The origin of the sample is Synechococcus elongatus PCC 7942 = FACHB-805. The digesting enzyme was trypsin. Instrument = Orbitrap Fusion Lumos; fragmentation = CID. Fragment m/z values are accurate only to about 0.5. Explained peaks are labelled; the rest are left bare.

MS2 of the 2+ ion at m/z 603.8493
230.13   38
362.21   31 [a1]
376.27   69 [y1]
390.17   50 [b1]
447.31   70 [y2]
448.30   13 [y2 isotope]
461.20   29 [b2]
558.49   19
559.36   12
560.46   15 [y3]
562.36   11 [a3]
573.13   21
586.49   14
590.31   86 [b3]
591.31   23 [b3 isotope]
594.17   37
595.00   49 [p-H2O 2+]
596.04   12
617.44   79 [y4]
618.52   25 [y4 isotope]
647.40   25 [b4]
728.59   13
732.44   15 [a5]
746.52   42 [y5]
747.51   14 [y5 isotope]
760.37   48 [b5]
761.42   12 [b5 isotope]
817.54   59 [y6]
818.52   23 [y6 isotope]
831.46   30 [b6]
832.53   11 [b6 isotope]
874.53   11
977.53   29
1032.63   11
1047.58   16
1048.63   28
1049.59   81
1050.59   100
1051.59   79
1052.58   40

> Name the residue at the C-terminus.
K, that is, lysine.

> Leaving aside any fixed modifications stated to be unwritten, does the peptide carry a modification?
Yes. To be listed: a TMT 6/10/11-plex tag on the N-terminus, carbamidomethylation on C1 and a TMT 6/10/11-plex tag on K7.

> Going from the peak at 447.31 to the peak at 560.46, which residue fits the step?
Peak-to-peak difference 113.15; matches leucine or isoleucine (L/I), residue mass 113.08.

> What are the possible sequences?
(+229.16)-C(+57.02)AEGIAK(+229.16) 0.99

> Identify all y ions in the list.
y1, y2, y3, y4, y5 and y6.

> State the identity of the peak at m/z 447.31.
The peak at m/z 447.31 belongs to y2, i.e. the last 2 residues (AK), charge 1+.

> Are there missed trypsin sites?
None.